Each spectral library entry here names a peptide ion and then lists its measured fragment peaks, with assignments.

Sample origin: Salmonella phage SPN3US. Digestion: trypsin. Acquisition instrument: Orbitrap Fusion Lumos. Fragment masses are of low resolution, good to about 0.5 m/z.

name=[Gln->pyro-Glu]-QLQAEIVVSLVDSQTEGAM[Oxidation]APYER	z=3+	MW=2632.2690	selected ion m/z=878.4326
m/z,rel. int.,annotation
101.07,11,
110.12,7,
120.04,16,
129.02,13,
130.10,9,
135.99,10,imm. Y
147.19,8,
171.09,9,
175.17,18,y1
185.25,10,
187.17,7,
197.22,13,
199.27,14,
200.20,8,
201.08,25,
213.11,15,
225.26,9,
227.15,8,
231.12,7,
233.20,9,
240.24,11,
242.11,12,
243.15,12,
244.16,7,
260.14,15,
261.15,9,
268.15,8,
282.29,12,
300.23,11,
311.23,7,
312.20,12,
326.20,10,
328.28,8,
329.25,8,
339.22,8,
353.14,100,b3
354.13,27,b3 13C
355.15,8,
371.27,13,
381.17,14,
382.04,11,
385.23,9,
389.23,9,
395.26,10,
399.21,10,
415.17,9,
424.18,49,b4
425.15,18,b4 13C
490.23,10,
507.31,8,
511.34,10,
528.32,8,
529.27,7,
534.27,7,
542.13,12,
553.17,46,b5
554.28,30,
564.22,34,y4
565.27,23,
578.26,8,
582.24,8,
635.14,19,
636.31,21,
646.34,8,
666.35,25,b6
667.36,15,
680.27,10,
687.68,7,
693.03,14,
715.43,8,
744.52,8,
765.43,19,b7
766.41,17,
779.40,14,
782.32,18,y6
783.41,9,y6 13C
787.40,8,
846.33,11,
910.35,24,y8
911.39,18,
912.43,8,
924.71,15,
925.54,18,
926.37,8,
974.11,10,
974.99,15,
983.37,18,
984.42,14,
1030.08,8,
1038.50,9,
1039.42,14,y9
1040.35,12,
1082.57,22,
1083.52,18,
1128.83,7,
1140.50,10,y10
1141.38,7,y10 13C
1152.49,9,
1153.60,7,
1195.55,9,
ID confidence: 0.99